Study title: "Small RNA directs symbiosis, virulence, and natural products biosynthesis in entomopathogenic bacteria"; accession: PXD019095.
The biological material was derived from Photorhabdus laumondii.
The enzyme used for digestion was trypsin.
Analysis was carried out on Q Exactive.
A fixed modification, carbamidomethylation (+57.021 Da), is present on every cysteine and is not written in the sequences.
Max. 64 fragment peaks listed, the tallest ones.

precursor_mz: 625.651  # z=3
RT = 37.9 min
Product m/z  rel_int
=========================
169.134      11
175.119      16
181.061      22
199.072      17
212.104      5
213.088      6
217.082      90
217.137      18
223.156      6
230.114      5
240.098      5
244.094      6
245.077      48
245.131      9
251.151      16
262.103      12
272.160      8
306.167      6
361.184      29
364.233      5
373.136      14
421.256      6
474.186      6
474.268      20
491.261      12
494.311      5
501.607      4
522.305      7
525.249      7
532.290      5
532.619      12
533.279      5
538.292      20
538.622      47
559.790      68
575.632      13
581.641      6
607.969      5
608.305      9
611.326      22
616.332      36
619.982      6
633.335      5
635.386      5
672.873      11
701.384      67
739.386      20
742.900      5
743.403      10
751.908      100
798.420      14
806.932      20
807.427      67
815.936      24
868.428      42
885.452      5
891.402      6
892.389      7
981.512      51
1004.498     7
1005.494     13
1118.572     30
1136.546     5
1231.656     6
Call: DEQTGLLHLEQHLGER (confident, 99%)
Modifications: none
Share of listed intensity explained: 72%
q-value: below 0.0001
Taxon: Photorhabdus laumondii
Assignments:
| m/z | ion |
|---|---|
| 175.119 | y1 |
| 361.184 | y3 |
| 474.268 | y4 |
| 611.326 | y5 |
| 306.167 | y5^2 |
| 739.386 | y6 |
| 868.428 | y7 |
| 981.512 | y8 |
| 491.261 | y8^2 |
| 1118.572 | y9 |
| 559.790 | y9^2 |
| 1231.656 | y10 |
| 616.332 | y10^2 |
| 672.873 | y11^2 |
| 701.384 | y12^2 |
| 751.908 | y13^2 |
| 501.607 | y13^3 |
| 815.936 | y14^2 |
| 245.077 | b2 |
| 373.136 | b3 |
| 474.186 | b4 |
| 742.900 | y13-H2O^2 |
| 806.932 | y14-H2O^2 |
| 807.427 | y14-NH3^2 |
| 217.082 | a2 |
| 212.104 | internal QT-H2O |
| 223.156 | internal LH-CO |
| 230.114 | internal QT |
| 251.151 | internal LH |
| 272.160 | internal TGL |
| 364.233 | internal LLH |
| 421.256 | internal GLLH |